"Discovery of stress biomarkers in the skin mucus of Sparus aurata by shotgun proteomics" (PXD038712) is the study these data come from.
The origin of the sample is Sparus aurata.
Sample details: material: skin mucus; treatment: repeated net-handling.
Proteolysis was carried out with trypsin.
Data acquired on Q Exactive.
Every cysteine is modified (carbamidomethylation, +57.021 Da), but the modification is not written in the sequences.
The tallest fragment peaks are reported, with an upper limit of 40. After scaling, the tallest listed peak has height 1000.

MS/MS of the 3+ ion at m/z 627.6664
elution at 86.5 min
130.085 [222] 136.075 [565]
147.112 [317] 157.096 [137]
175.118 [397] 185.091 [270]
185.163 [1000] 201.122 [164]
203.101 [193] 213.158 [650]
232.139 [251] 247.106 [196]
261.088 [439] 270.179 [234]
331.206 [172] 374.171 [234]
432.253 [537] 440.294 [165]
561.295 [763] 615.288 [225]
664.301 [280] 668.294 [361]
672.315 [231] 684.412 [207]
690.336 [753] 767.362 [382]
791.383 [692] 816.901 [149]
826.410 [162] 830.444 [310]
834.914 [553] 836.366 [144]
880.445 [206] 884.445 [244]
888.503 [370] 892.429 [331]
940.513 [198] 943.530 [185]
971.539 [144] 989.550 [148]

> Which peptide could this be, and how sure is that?
IVARPFFGTTTEETVGR
ID confidence: almost certain

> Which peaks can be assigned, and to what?
185.163 -> a2; 561.295 -> y5; 690.336 -> y6; 791.383 -> y7; 213.158 -> b2; 834.914 -> y15^2; 432.253 -> y4; 175.118 -> y1; 888.503 -> b8; 892.429 -> y8; 664.301 -> y12-NH3^2; 185.091 -> internal-TT-H2O; 232.139 -> y2; 884.445 -> y16^2; 684.412 -> b6; 203.101 -> internal-TT; 331.206 -> y3; 440.294 -> b4; 201.122 -> internal-TV; 989.550 -> b9; 971.539 -> b9-H2O; 157.096 -> internal-VG

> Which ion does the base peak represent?
The m/z 185.163 peak is a2, meaning the first 2 residues (IV), charge 1+, minus CO.

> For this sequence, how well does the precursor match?
The m/z calculates to 627.6670, so the error is -1.0 ppm.